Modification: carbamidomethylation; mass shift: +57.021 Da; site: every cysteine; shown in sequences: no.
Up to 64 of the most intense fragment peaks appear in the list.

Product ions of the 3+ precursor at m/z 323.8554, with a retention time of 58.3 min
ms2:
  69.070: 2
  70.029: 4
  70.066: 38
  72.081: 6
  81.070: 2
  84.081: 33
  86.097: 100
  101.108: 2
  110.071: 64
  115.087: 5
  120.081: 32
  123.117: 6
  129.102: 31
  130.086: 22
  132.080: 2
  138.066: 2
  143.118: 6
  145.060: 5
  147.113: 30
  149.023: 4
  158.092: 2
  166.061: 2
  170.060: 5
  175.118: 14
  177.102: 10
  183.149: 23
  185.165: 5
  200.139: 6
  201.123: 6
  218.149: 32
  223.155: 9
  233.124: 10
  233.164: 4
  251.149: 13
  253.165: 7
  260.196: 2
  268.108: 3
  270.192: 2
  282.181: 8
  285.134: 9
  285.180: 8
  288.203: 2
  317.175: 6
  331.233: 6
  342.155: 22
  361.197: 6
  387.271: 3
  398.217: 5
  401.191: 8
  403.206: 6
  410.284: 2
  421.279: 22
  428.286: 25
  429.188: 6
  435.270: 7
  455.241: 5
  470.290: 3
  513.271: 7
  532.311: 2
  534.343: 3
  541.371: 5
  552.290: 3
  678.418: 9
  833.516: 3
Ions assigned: 86.097 is immonium L/I, 110.071 is immonium H, 70.066 is immonium P, 84.081 is immonium K-NH3, 218.149 is y2, 120.081 is immonium F, 129.102 is y1-H2O, 147.113 is y1, 428.286 is y4, 130.086 is y1-NH3, 342.155 is internal-GFH, 251.149 is internal-HL, 285.134 is internal-FH, 223.155 is internal-HL-CO, 282.181 is internal-PIA, 401.191 is a4, 200.139 is y2-H2O, 331.233 is y3, 201.123 is y2-NH3, 429.188 is b4, 145.060 is b2, 398.217 is internal-FHL, 541.371 is y5, 455.241 is internal-GFHL, 101.108 is immonium K
Candidates:
1) SGFHLPIAK	high
Chemical formula: C46H72N12O11 | Error: +0.0 ppm | Matched intensity: 70% | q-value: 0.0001 | Order not fixed by the main ion series: S1-G2, F3-H4

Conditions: Sample from Schistosoma mansoni. The sample: material: male head; time: adult, 45 days after mouse infection; sex: male. Peptides were produced with trypsin as the protease.